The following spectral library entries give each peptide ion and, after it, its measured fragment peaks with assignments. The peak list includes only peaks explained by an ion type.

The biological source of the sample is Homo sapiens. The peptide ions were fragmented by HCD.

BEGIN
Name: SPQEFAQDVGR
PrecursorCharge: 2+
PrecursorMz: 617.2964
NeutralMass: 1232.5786
# mass/charge;rel_int;annotation
120.081;100;immonium F
157.097;17;a2
158.092;3;y1-NH3
175.119;23;y1
185.092;17;b2
226.118;27;internal PQ
230.113;3;internal QE-CO
232.141;8;y2
249.123;3;internal EF-CO
258.108;7;internal QE
277.118;4;internal EF
295.140;5;b3-H2O
313.150;5;b3
331.209;25;y3
355.161;17;internal PQE
442.192;7;b4
446.233;7;y4
516.252;7;y9-H2O²⁺
573.782;7;y10²⁺
574.287;21;y5
645.331;40;y6
792.397;43;y7
921.445;52;y8
1032.480;15;y9-NH3
1049.499;19;y9
END
Confidence in the match: 99%